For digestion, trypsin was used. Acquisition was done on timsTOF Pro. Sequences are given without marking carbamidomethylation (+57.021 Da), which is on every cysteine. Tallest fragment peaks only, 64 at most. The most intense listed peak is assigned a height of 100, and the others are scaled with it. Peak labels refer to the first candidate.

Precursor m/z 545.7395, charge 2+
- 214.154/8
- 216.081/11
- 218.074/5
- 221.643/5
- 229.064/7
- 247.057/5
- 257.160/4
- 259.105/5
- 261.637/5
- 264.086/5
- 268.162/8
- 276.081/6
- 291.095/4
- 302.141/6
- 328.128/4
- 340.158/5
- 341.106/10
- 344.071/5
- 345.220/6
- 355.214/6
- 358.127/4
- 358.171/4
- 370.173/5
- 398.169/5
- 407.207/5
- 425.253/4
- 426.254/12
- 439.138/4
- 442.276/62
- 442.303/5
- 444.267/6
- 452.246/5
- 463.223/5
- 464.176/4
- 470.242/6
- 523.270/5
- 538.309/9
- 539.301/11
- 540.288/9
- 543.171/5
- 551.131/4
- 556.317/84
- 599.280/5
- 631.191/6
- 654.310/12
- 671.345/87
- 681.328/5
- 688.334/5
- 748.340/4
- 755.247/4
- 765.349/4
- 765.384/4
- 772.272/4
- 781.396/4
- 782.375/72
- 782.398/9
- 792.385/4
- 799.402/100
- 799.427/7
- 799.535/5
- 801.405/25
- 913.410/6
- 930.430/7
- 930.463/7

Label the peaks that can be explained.
345.220 [y3]; 442.276 [y4]; 221.643 [y4^2+]; 556.317 [y5]; 671.345 [y6]; 799.402 [y7]; 257.160 [y2-17]; 425.253 [y4-17]; 654.310 [y6-17]; 781.396 [y7-18]; 782.375 [y7-17]; 913.410 [y8-17]; 631.191 [b5-18]; 264.086 [a2]

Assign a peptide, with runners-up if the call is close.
{"CMQDNPAVR": "very high, 99%"}

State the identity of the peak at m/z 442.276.
That's y4 at m/z 442.276, in other words the last 4 residues (PAVR), charge 1+.

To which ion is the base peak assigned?
The peak at m/z 799.402 is assigned to y7, which represents the last 7 residues (QDNPAVR), charge 1+.

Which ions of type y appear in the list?
y3, y4, y5, y6 and y7.